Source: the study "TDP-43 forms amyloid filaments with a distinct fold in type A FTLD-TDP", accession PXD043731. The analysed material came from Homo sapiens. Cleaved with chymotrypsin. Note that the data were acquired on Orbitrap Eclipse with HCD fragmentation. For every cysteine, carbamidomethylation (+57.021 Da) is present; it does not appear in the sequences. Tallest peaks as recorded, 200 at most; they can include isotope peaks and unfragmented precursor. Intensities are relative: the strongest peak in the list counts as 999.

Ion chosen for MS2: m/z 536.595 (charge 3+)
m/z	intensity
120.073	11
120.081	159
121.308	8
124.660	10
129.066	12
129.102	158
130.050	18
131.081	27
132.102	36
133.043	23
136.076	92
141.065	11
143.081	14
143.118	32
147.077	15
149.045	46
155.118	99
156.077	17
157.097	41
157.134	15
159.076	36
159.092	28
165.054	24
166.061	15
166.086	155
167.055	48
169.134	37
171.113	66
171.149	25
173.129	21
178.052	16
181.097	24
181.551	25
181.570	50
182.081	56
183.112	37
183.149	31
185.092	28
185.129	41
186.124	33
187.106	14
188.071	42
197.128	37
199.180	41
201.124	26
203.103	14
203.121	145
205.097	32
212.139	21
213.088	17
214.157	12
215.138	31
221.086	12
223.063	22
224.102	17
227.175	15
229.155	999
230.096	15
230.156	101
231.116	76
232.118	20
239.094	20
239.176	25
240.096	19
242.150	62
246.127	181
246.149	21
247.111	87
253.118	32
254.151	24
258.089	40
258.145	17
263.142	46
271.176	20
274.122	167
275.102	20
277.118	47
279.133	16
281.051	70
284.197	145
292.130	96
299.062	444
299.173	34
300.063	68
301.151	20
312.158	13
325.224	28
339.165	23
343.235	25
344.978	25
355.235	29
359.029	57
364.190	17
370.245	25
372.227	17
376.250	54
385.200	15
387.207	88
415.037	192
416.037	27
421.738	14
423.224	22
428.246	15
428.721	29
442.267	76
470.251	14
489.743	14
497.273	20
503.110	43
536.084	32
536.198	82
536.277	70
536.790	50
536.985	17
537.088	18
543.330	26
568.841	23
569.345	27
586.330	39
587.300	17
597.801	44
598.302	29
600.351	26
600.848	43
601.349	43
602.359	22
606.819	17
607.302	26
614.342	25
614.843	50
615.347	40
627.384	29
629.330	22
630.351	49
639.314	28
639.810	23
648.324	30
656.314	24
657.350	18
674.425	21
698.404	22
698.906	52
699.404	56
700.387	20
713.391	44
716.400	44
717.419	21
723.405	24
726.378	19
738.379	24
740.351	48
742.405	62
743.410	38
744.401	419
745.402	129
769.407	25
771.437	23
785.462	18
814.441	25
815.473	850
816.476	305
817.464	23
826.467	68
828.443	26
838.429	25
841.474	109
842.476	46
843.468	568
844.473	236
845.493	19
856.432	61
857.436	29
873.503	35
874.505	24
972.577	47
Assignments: 166.09 (y1+), 740.35 (y14++), 258.15 (b2+), 656.31 (b6+), 769.41 (b7+), 385.20 (b7++), 856.43 (b8+), 428.72 (b8++), 277.12 (y2-H2O+), 838.43 (b8-H2O+), 597.80 (b12-H2O++), 648.32 (b13-H2O++), 828.44 (a8+), 120.08 (Imm-F), 598.30 (b12-H2O++ isotope), 857.44 (b8+ isotope)
Proposed sequence: KEGFGHLSPTGTTEF [fairly high]
Elemental formula: C72H106N18O24
Bond coverage: 6 of 14
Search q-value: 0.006
Protein match: Fibrinogen gamma chain (FGG, P02679)
Residues: 238-252
Organism: Homo sapiens
Precursor neutral mass: 1606.763 Da
Residues the ladder does not order: G3-H6, P9-E14